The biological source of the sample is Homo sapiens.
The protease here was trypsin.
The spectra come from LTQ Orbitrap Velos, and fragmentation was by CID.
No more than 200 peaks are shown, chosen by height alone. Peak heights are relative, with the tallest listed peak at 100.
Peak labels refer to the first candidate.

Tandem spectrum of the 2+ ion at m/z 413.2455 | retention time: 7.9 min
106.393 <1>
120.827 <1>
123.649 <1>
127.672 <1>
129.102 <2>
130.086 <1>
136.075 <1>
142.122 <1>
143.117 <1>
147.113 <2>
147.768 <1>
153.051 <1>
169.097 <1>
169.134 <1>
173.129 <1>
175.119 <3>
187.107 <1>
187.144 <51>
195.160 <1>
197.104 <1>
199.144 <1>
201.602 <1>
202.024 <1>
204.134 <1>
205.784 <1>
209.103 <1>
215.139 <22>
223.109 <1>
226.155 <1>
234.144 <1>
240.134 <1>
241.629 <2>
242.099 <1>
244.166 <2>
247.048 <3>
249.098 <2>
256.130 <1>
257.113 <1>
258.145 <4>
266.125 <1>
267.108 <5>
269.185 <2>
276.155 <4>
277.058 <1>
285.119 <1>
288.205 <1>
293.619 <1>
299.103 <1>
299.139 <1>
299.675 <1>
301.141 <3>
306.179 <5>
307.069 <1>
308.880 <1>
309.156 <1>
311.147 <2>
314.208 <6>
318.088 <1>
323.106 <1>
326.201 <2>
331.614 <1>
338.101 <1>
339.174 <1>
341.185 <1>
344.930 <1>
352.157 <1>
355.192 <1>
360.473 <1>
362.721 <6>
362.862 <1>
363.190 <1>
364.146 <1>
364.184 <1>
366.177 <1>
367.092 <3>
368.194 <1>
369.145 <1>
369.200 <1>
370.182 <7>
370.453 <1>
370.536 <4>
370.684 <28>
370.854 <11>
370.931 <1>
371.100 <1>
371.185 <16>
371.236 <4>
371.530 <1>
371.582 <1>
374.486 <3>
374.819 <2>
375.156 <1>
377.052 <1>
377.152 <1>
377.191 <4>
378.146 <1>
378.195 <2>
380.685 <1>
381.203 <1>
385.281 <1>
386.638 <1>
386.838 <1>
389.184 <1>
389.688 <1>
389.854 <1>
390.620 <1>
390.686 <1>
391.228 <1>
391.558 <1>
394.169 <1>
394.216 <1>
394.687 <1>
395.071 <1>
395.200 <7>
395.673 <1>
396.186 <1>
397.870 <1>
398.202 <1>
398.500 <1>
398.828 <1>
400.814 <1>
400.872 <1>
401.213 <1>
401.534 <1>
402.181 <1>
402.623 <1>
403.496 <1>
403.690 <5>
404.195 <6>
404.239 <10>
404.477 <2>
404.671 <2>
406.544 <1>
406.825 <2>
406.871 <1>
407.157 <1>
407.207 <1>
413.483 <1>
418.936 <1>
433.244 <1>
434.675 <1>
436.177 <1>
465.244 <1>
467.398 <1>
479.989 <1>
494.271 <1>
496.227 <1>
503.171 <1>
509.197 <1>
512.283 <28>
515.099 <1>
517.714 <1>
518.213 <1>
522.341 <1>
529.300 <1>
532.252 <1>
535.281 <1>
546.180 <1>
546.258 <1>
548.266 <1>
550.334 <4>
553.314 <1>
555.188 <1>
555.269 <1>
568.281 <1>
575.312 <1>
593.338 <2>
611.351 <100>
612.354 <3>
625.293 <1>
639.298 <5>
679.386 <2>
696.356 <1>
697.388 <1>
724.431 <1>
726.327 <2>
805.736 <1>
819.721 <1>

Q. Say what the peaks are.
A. {"129.102": "y1-H2O", "130.086": "y1-NH3", "147.113": "y1", "187.144": "a2", "199.144": "VV internal", "215.139": "b2", "249.098": "HE-H2O internal", "258.145": "y2-H2O", "267.108": "HE internal", "276.155": "y2", "306.179": "y5 2+", "314.208": "b3", "362.721": "y6 2+", "366.177": "VHE internal", "395.200": "y3-H2O", "396.186": "y3-NH3", "404.239": "parent-H2O 2+", "465.244": "VVHE internal", "494.271": "y4-H2O", "512.283": "y4", "522.341": "a5", "550.334": "b5", "593.338": "y5-H2O", "611.351": "y5", "612.354": "y5 isotope", "724.431": "y6"}

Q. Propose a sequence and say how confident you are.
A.
#1 TLVVHEK (confidence 98%)

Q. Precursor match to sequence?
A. Calculated m/z 413.2451 implies an error of +1.0 ppm.

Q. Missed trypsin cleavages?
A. No site was missed.

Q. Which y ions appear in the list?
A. y1, y2, y4, y5 and y6.